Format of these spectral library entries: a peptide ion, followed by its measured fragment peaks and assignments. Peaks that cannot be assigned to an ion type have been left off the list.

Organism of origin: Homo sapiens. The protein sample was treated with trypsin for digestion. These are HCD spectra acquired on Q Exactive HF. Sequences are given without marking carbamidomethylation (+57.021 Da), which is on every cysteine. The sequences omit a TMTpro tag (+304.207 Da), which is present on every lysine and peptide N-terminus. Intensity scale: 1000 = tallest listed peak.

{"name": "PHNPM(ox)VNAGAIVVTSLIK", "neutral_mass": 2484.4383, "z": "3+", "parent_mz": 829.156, "ions": [[110.072, 34, "H immonium"], [199.144, 23, "int. VV"], [213.160, 22, "int. IV"], [245.096, 29, "int. PM(ox)"], [305.215, 60, "cleaved tag"], [314.147, 29, "int. NAGA"], [327.188, 71, "b3(2+)"], [344.163, 25, "int. PM(ox)V"], [375.715, 57, "b4(2+)"], [449.233, 145, "b5(2+)"], [451.321, 695, "y1"], [458.207, 35, "int. NPM(ox)V"], [498.767, 129, "b6(2+)"], [511.332, 30, "a2"], [539.327, 112, "b2"], [555.789, 233, "b7(2+)"], [564.405, 620, "y2"], [591.307, 239, "b8(2+)"], [611.306, 78, "b9-NH3(2+)"], [619.818, 526, "b9(2+)"], [625.375, 54, "a3"], [646.825, 81, "b10-NH3(2+)"], [653.370, 364, "b3"], [655.337, 1000, "b10(2+)"], [677.489, 180, "y3"], [703.366, 38, "b11-NH3(2+)"], [711.879, 437, "b11(2+)"], [761.413, 167, "b12(2+)"], [764.522, 242, "y4"], [810.946, 30, "b13(2+)"], [865.570, 290, "y5"], [897.459, 32, "b5"], [964.638, 168, "y6"], [996.527, 43, "b6"], [1063.707, 104, "y7"], [1176.793, 23, "y8"], [1309.665, 44, "b10"], [1422.753, 24, "b11"]]}
Chance of being right: 99%